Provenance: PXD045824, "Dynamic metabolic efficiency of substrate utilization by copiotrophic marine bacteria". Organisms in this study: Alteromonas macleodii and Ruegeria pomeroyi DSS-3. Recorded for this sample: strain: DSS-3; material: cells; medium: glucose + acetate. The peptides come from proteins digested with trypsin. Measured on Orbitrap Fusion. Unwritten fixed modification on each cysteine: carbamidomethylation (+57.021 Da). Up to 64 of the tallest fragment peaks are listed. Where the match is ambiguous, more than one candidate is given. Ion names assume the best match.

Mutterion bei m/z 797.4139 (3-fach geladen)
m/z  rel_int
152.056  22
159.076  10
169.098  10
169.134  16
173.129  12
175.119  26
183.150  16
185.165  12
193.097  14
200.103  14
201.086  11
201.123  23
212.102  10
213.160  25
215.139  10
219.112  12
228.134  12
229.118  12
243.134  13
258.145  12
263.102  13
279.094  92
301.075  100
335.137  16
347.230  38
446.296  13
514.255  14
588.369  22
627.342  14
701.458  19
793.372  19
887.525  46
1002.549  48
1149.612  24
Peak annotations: 347.230 [y3 +TVK], 446.296 [y4 +V], 588.369 [y6 +AA], 701.458 [y7 +I], 887.525 [y9 +GE], 1002.549 [y10 +D], 1149.612 [y11 +F], 201.123 [b2 +SL], 514.255 [b5 +QNA], 627.342 [b6 +L], 215.139 [y4-NH3++], 173.129 [a2]
Ranking:
  SLQNALEAQASGAFDGEIAAVTVK: fairly high, 90%
PTMs: none; Calculated monoisotopic mass: 2389.2125 Da; Intensity explained: 37%; From protein: Acetyl-CoA C-acetyltransferase (SPO3408, Q5LN04); Taxon: Ruegeria pomeroyi; Measured neutral mass: 2389.220 Da